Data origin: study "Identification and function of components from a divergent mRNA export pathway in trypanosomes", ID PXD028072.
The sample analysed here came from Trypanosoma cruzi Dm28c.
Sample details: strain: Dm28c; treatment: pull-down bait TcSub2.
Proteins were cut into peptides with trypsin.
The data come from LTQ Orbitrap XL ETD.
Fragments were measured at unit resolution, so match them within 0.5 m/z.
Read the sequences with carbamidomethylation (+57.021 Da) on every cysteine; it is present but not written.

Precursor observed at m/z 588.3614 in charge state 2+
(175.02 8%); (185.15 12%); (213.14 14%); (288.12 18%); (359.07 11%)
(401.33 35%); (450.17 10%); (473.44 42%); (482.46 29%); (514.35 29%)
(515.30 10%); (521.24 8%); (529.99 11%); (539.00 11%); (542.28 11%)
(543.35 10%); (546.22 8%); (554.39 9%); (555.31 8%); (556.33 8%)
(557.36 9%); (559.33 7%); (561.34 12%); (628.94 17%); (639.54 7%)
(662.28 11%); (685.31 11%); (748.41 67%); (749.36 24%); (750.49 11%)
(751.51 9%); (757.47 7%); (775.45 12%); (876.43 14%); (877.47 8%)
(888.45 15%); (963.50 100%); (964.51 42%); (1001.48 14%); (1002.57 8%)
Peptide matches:
* VLSQYALLIR, probability 0.99
Mods: none; Elemental formula: C55H94N14O14; Calculated monoisotopic mass: 1174.7074 Da; Bonds covered: 8 of 9; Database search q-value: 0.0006; Taxon: Trypanosoma cruzi; Order not shown by the fragments: Y5-A6
Annotation:
y1	175.02
a2	185.15
b2	213.14
y2	288.12
y3	401.33
y8-18^2	473.44
y8^2	482.46
y4	514.35
y4 13C	515.30
y9^2	539.00
b6	662.28
y6	748.41
y6 13C	749.36
b7-18	757.47
b7	775.45
y7	876.43
y7 13C	877.47
b8	888.45
y8	963.50
y8 13C	964.51
b9	1001.48
b9 13C	1002.57